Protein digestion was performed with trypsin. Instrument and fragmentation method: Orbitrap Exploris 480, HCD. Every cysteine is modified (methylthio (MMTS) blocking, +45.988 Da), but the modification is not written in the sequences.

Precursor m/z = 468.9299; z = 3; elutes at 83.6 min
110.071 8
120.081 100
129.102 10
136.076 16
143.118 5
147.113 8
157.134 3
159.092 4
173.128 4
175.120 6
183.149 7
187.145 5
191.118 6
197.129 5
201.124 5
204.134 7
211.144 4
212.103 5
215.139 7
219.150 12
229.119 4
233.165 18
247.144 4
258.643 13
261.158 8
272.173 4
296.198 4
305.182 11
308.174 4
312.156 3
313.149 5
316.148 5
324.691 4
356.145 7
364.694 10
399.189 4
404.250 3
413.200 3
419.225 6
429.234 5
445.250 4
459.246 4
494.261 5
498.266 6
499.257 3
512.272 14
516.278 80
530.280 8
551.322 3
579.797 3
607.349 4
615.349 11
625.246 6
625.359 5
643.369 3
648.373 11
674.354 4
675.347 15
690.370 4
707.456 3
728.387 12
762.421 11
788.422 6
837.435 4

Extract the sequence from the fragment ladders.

A neutral mass of 1403.768 Da follows from the precursor at m/z 468.9299 with charge 3+.

Stepping through the y ions from the C-terminus, beginning from water plus a proton (19.018):
y1 147.113: +128.095 = K
y2 204.134: +57.021 = G
y3 305.182: +101.048 = T
y4 419.225: +114.043 = N
y5 516.278: +97.053 = P
y6 615.349: +99.071 = V
y7 762.421: +147.072 = F
Final y -> MH+: 642.35 = unidentified residues

b ions: N-terminus first, starting mass one proton (1.007):
b2 215.139: +214.132 = a gap that fits L/I + T (order open)
b4 429.234: +214.095 = a gap that fits D + V (order open)
b5 530.280: +101.046 = T
b6 643.369: +113.089 = L/I

Result: [214.132][214.095]TLFVPNTGK, incomplete where a mass is shown. Read L as L or I.

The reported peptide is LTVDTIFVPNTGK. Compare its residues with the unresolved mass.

214.132: LT, 214.132 by calculation
214.095: VD, 214.095 by calculation
Total: 1403.766 Da calculated, 1403.768 Da from the precursor.

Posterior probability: 99%
Assignments:
120.081	imm(F)
129.102	y1-H2O
147.113	y1
173.128	internal-TV-CO
187.145	a2
197.129	b2-H2O
201.124	internal-TV
204.134	y2
212.103	internal-PN
215.139	b2
219.150	internal-FV-CO
233.165	internal-IF-CO
247.144	internal-FV
258.643	y5++
261.158	internal-IF
296.198	b3-H2O
305.182	y3
308.174	y6++
313.149	internal-PNT
316.148	internal-TVD
419.225	y4
429.234	b4
498.266	y5-H2O
512.272	b5-H2O
516.278	y5
530.280	b5
615.349	y6
625.359	b6-H2O
643.369	b6
762.421	y7